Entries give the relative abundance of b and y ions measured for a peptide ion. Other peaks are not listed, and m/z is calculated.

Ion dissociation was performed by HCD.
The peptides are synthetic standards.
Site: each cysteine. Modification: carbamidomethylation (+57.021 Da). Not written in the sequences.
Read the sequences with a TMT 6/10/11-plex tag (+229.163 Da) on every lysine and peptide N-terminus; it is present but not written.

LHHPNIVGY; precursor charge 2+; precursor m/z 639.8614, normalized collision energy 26
  ion 182.081: 1 (y1)
  ion 239.103: 2 (y2)
  ion 338.171: 2 (y3)
  ion 343.254: 3 (b1)
  ion 357.716: 1 (b4 2+)
  ion 414.738: 54 (b5 2+)
  ion 451.255: 1 (y4)
  ion 471.280: 100 (b6 2+)
  ion 480.313: 18 (b2)
  ion 520.814: 94 (b7 2+)
  ion 549.325: 33 (b8 2+)
  ion 617.372: 70 (b3)
  ion 662.351: 22 (y6)
  ion 799.410: 4 (y7)
  ion 828.468: 3 (b5)
  ion 936.469: 1 (y8)
  ion 941.552: 4 (b6)

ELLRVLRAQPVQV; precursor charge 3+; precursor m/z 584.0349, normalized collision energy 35
  ion 118.086: 32 (y1)
  ion 246.145: 58 (y2)
  ion 359.213: 26 (b1)
  ion 371.245: 90 (b4 2+)
  ion 420.779: 11 (b5 2+)
  ion 442.266: 32 (y4)
  ion 472.297: 32 (b2)
  ion 477.321: 11 (b6 2+)
  ion 555.371: 26 (b7 2+)
  ion 583.362: 74 (y10 2+)
  ion 585.381: 21 (b3)
  ion 590.890: 100 (b8 2+)
  ion 639.904: 5 (y11 2+)
  ion 654.919: 37 (b9 2+)
  ion 696.446: 37 (y12 2+)
  ion 703.446: 21 (b10 2+)
  ion 752.980: 63 (b11 2+)
  ion 817.009: 21 (b12 2+)
  ion 910.547: 21 (y8)
  ion 1009.615: 32 (y9)

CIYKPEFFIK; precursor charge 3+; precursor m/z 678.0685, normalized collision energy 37
  ion 376.276: 76 (y1)
  ion 390.201: 63 (b1)
  ion 489.360: 37 (y2)
  ion 503.285: 35 (b2)
  ion 505.300: 2 (y6 2+)
  ion 512.307: 82 (b4 2+)
  ion 560.833: 2 (b5 2+)
  ion 625.354: 51 (b6 2+)
  ion 636.428: 33 (y3)
  ion 666.348: 34 (b3)
  ion 683.929: 20 (y7 2+)
  ion 698.889: 31 (b7 2+)
  ion 765.460: 23 (y8 2+)
  ion 772.423: 40 (b8 2+)
  ion 783.497: 34 (y4)
  ion 822.002: 21 (y9 2+)
  ion 828.965: 15 (b9 2+)
  ion 912.539: 10 (y5)
  ion 1009.592: 100 (y6)
  ion 1023.606: 11 (b4)
  ion 1249.702: 3 (b6)
  ion 1366.850: 2 (y7)
  ion 1396.770: 2 (b7)
  ion 1543.838: 1 (b8)

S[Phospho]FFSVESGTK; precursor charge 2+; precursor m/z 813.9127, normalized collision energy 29
  ion 376.276: 71 (y1)
  ion 397.169: 87 (b1)
  ion 477.323: 18 (y2)
  ion 534.345: 49 (y3)
  ion 621.377: 100 (y4)
  ion 691.305: 39 (b3)
  ion 750.419: 99 (y5)
  ion 778.337: 6 (b4)
  ion 849.488: 47 (y6)
  ion 936.520: 61 (y7)
  ion 1006.448: 22 (b6)
  ion 1083.588: 35 (y8)
  ion 1230.657: 40 (y9)

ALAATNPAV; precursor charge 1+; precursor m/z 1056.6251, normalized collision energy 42
  ion 189.123: 2 (y2)
  ion 286.176: 7 (y3)
  ion 301.207: 100 (b1)
  ion 414.291: 91 (b2)
  ion 485.328: 82 (b3)
  ion 556.366: 37 (b4)
  ion 657.413: 8 (b5)
  ion 771.456: 4 (b6)